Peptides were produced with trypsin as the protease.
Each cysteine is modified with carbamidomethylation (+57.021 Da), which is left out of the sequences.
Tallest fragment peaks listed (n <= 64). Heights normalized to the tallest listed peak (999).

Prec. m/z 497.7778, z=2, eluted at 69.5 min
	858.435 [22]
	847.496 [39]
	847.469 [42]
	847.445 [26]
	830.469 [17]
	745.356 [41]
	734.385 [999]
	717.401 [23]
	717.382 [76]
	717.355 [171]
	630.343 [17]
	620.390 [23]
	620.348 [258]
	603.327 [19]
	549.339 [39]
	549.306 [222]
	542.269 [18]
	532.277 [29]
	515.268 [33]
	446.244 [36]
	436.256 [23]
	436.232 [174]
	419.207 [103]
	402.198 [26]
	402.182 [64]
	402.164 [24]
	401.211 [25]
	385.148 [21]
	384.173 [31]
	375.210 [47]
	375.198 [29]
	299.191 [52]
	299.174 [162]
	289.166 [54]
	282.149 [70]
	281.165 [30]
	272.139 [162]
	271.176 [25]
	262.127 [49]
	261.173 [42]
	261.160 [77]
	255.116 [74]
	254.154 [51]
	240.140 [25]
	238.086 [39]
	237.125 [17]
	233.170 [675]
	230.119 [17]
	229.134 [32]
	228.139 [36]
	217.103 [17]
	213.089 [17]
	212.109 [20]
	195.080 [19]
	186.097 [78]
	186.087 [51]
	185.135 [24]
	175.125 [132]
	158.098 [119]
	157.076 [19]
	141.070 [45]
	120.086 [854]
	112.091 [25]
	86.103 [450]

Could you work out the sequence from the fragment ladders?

A neutral mass of 993.541 Da follows from the precursor at m/z 497.7778 with charge 2+.

Beginning at water plus a proton (19.018), read the y ions from the C-terminus:
y1 175.125: +156.107 = R
y2 289.166: +114.041 = N
y3 436.232: +147.066 = F
y4 549.306: +113.074 = L/I
y5 620.348: +71.042 = A
y6 734.385: +114.037 = N
y7 847.469: +113.084 = L/I
From the final y ion to the full peptide (MH+): 147.08 = F

The b series goes from the N-terminus, and its starting value is a proton (1.007):
b2 261.160: +260.153 = a gap that fits F + L/I (order open)
b3 375.198: +114.038 = N
b4 446.244: +71.046 = A

Result: FINALFNR, 993.540 Da (calculated). The steps do not tell L from I, so the letters chosen there are not shown by the ladders.

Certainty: very high
Fragment matches: y6 at 734.385; a2 at 233.170; y5 at 620.348; y4 at 549.306; y3 at 436.232; y6-NH3 at 717.355; internal INA at 299.174; y2-NH3 at 272.139; y1 at 175.125; y1-NH3 at 158.098; y3-NH3 at 419.207; b2 at 261.160; y2 at 289.166; internal NA at 186.087; y7 at 847.469; b4 at 446.244; b3 at 375.198; y4-NH3 at 532.277; y5-NH3 at 603.327; y7-NH3 at 830.469